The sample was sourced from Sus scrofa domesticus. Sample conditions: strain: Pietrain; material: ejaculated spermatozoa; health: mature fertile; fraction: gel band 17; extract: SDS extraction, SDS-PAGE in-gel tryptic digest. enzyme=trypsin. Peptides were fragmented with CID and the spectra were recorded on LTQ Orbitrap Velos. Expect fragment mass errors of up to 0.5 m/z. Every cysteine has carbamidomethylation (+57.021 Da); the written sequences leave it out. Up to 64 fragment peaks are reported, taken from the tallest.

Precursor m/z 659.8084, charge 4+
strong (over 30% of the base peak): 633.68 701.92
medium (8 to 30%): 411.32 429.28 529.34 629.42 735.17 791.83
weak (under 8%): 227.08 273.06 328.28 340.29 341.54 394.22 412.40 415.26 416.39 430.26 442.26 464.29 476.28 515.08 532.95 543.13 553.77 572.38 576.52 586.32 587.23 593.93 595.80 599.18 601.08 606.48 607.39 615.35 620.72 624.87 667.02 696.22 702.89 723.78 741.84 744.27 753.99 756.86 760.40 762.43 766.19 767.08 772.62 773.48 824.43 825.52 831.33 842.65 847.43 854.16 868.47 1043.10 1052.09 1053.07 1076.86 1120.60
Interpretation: no peptide assigned
Neutral mass: 2635.204 Da